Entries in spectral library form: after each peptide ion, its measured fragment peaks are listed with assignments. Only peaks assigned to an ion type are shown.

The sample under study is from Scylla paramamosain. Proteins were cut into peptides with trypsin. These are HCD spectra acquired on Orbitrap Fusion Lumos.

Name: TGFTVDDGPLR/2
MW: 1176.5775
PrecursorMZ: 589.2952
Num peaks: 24
120.081 98 immonium F
127.087 10 int GP-CO
131.082 7 a2
155.082 7 int GP
159.076 14 b2
173.128 11 int TV-CO
175.119 25 y1
201.123 7 int TV
221.129 7 int FT-CO
231.113 8 int FT-H2O
249.123 8 int FT
288.134 10 b3-H2O
306.145 11 b3
368.229 8 y3-NH3
389.182 10 b4-H2O
425.251 9 y4-NH3
442.277 100 y4
557.304 35 y5
655.305 5 y6-NH3
672.331 48 y6
771.399 35 y7
872.447 48 y8
1019.516 8 y9
1076.538 5 y10
Certainty: 0.99

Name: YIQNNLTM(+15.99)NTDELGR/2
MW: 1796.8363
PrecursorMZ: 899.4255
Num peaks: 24
101.071 23 immonium Q
136.076 100 immonium Y
158.092 15 y1-NH3
175.119 46 y1
215.114 12 y2-NH3
232.140 24 y2
242.150 8 int IQ
243.109 14 int QN
249.160 65 a2
277.155 10 b2
345.224 35 y3
357.153 8 int QNN
456.256 8 y4-H2O
474.266 64 y4
589.294 16 y5
690.341 16 y6
787.356 11 y7-NH3
804.384 31 y7
887.421 38 y8-CH4SO
988.468 61 y9-CH4SO
1101.553 22 y10-CH4SO
1215.593 21 y11-CH4SO
1329.638 26 y12-CH4SO
1457.692 8 y13-CH4SO
Certainty: 0.99

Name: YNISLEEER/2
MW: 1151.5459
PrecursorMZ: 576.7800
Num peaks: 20
102.055 5 immonium E
136.076 100 immonium Y
158.092 7 y1-NH3
173.128 9 int IS-CO
175.119 37 y1
201.123 10 int IS
243.134 5 int LE
250.119 10 a2
259.092 4 int EE
261.087 17 b2-NH3
278.114 48 b2
287.135 5 y2-NH3
304.161 23 y2
433.204 12 y3
562.246 15 y4
675.330 27 y5
762.362 79 y6
875.446 41 y7
972.462 5 y8-NH3
989.490 16 y8
Certainty: 0.99